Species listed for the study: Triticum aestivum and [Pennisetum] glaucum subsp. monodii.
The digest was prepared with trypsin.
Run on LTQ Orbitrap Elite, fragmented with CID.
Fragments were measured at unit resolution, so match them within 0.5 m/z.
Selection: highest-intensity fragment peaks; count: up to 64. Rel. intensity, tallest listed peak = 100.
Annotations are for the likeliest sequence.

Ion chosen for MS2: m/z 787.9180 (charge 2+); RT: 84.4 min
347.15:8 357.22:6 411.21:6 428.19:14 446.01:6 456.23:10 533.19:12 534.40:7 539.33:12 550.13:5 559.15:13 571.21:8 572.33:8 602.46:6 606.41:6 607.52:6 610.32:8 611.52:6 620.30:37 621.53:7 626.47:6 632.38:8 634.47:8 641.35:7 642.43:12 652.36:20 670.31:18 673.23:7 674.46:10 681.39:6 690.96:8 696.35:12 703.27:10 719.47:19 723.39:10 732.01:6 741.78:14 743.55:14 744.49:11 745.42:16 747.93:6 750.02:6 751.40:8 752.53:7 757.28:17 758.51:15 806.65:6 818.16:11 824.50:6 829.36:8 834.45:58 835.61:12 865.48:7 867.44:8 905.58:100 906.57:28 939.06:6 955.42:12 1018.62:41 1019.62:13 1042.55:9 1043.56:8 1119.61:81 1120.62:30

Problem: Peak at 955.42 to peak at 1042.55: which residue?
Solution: Gap of 87.13 observed, consistent with residue mass 87.03 for serine (S).

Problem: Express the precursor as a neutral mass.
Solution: The value is 1573.821 Da, the product of (m/z − 1.00728) and 2.

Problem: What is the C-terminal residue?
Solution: Lysine, symbol K.

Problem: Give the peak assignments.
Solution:
mz,ion
347.15,y_3
533.19,y_5
620.30,y_6
719.47,y_7
834.45,y_8
905.58,y_9
1018.62,y_10
1119.61,y_11
456.23,b_5
670.31,b_7
955.42,b_10
1042.55,b_11
602.46,y_6-H2O
539.33,b_6-H2O
652.36,b_7-H2O
723.39,b_8-H2O
642.43,a_7
428.19,a_5 or y_4-H2O
835.61,y_8 M+1
906.57,y_9 M+1
1019.62,y_10 M+1
1120.62,y_11 M+1

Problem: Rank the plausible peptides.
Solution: AVDGITLADVSSVAEK, probability 99%